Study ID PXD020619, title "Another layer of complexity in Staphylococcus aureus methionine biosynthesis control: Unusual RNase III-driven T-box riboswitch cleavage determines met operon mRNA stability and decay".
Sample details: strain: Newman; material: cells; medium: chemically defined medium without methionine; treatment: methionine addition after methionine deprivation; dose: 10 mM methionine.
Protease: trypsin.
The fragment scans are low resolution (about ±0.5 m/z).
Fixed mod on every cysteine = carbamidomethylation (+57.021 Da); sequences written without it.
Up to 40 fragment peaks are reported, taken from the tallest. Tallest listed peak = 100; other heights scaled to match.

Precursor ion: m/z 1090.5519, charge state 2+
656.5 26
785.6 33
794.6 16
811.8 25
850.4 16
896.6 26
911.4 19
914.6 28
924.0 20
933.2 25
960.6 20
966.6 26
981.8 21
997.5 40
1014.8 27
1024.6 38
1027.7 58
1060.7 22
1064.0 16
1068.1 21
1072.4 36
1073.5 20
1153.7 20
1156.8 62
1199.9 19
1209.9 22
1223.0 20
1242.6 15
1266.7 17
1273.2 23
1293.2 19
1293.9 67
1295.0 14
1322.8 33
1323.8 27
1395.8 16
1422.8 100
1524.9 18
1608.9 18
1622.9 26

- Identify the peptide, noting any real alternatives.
  SVEIESIEHELEESIASLR(+10), probability 0.99

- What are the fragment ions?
  656.5 y6
785.6 y7
896.6 y8-H2O
914.6 y8
933.2 y16(2+) or b17-H2O(2+)
997.5 y17(2+)
1024.6 b9
1027.7 y9
1153.7 b10
1156.8 y10
1266.7 b11
1293.9 y11
1295.0 y11 isotope
1395.8 b12
1422.8 y12
1524.9 b13
1622.9 y14